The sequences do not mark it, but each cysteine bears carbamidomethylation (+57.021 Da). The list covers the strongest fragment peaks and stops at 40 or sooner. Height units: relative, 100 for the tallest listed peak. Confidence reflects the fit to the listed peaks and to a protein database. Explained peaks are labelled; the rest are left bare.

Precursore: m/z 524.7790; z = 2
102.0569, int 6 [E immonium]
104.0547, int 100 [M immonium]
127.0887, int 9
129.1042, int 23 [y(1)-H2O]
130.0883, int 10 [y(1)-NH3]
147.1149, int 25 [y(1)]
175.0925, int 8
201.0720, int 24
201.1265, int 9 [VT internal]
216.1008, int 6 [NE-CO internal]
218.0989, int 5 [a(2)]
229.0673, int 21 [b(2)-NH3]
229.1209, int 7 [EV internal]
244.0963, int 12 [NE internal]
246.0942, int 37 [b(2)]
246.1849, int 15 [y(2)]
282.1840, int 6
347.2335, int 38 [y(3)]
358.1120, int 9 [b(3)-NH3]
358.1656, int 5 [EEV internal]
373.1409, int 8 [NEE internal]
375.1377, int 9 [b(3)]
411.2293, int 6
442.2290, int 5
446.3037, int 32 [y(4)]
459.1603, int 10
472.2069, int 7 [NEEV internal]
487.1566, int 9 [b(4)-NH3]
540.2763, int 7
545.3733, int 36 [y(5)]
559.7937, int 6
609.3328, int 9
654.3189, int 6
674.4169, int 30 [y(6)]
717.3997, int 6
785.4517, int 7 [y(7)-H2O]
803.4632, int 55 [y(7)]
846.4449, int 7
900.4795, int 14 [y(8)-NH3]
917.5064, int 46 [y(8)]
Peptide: MNEEVVTVK, 99%
Modifications: none | Formula: C44H77N11O16S | Precursor mass error: +15.6 ppm | Backbone bonds with an ion: 8 of 8 | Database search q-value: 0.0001 | Neutral mass: 1047.543 Da

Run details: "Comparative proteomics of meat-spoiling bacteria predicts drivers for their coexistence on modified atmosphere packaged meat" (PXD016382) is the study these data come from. Sample conditions: material: bacterial cells; medium: meat simulation medium; time: exponential growth phase. The proteins had been digested by trypsin. MS/MS on Q Exactive HF-X, fragmentation by HCD.